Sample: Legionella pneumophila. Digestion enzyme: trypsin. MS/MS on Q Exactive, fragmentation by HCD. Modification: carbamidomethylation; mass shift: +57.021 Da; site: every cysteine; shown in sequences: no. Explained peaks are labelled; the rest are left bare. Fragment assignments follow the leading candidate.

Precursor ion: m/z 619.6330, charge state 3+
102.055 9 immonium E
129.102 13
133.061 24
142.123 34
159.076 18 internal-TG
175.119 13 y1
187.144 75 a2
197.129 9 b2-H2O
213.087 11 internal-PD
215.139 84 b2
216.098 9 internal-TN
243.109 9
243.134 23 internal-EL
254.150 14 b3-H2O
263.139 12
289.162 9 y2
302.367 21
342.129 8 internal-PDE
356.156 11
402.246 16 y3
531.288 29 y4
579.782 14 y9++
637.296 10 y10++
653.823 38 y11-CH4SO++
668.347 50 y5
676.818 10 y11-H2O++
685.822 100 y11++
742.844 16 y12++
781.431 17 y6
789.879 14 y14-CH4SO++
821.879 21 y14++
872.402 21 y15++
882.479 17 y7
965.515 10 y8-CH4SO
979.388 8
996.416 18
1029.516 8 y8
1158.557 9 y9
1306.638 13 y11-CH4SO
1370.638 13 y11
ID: ITGTNPDEM[+15.9949]TLHELNR
How sure: very high
Molecular formula: C76H125N23O29S
Protein: Permease (lptG, A0A128NSS4)
Position in protein: 237-252
Organism: Legionella pneumophila
Measured neutral mass: 1855.877 Da
Stretches of unproven order: G3-T4